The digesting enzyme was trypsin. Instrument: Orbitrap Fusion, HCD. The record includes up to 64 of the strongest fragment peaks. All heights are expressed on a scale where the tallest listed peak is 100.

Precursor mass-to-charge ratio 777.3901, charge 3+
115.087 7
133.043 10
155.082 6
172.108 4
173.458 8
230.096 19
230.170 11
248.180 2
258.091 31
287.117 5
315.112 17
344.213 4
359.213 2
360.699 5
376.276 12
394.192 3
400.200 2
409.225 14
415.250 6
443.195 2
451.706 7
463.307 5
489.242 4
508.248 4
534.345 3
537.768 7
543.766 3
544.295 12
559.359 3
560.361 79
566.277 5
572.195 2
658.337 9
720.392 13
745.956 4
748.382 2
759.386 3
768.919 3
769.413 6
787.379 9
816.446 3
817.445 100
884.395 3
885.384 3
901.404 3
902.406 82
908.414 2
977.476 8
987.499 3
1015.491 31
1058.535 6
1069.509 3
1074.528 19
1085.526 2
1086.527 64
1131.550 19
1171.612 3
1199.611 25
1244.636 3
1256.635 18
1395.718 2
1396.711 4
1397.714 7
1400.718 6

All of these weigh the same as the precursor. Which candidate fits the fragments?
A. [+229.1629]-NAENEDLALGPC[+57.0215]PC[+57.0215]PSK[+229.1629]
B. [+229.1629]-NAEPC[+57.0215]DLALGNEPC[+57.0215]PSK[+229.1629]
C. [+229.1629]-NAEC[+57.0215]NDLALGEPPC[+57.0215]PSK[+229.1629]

Answer: A
The number of matched b and y ions is 24 for A, 10 for B and 10 for C.

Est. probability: 0.99
Annotated peaks:
  133.043 Imm-C(cam)
  155.082 GP internal
  230.096 PC[+57.0215]-CO internal
  230.170 intact tag
  258.091 PC[+57.0215] internal
  315.112 GPC[+57.0215] internal
  344.213 b(1)
  360.699 y(4) 2+
  376.276 y(1)
  409.225 y(5) 2+
  415.250 b(2)
  463.307 y(2)
  489.242 y(6) 2+
  537.768 y(7) 2+
  544.295 b(3)
  560.361 y(3)
  566.277 y(8) 2+
  658.337 b(4)
  720.392 y(4)
  759.386 a(5)
  787.379 b(5)
  817.445 y(5)
  884.395 b(6)-H2O
  885.384 b(6)-NH3
  902.406 b(6)
  977.476 y(6)
  987.499 a(7)
  1015.491 b(7)
  1058.535 a(8)
  1069.509 b(8)-NH3
  1074.528 y(7)
  1086.527 b(8)
  1131.550 y(8)
  1171.612 a(9)
  1199.611 b(9)
  1244.636 y(9)
  1256.635 b(10)